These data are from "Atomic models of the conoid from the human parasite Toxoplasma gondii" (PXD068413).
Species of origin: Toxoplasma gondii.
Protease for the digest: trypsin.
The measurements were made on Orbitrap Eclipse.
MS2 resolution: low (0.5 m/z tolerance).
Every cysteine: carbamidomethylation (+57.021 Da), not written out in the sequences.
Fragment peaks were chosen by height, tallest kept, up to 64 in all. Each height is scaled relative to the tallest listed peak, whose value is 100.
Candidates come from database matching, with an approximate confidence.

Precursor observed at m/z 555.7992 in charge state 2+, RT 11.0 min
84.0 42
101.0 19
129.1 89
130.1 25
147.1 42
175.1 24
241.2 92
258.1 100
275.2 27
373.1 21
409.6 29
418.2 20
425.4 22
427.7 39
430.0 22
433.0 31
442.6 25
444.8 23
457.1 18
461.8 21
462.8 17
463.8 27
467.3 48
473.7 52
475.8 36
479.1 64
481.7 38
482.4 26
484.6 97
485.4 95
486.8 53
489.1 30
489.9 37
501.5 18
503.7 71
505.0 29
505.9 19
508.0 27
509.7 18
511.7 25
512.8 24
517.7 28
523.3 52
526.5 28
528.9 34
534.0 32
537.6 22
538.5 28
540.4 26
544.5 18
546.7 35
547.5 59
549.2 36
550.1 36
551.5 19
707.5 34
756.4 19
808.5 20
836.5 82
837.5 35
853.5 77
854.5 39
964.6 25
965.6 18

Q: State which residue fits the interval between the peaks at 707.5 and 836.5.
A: The difference is 129.0, which corresponds to glutamate (E), residue mass 129.0.

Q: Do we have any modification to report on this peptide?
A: No, none.

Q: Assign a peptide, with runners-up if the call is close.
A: TRPPPGTEQK
Match probability: 0.99

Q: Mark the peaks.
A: 147.1 (y1+), 275.2 (y2+), 756.4 (y7+), 853.5 (y8+), 258.1 (b2+), 549.2 (b5+), 707.5 (b7+), 836.5 (b8+), 964.6 (b9+), 129.1 (y1-H2O+), 241.2 (b2-NH3+), 546.7 (precursor-H2O++), 837.5 (b8+ iso1), 854.5 (y8+ iso1), 965.6 (b9+ iso1)

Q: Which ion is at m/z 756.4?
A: The ion y7+ gives the peak at m/z 756.4; it corresponds to the last 7 residues (PPGTEQK), charge 1+.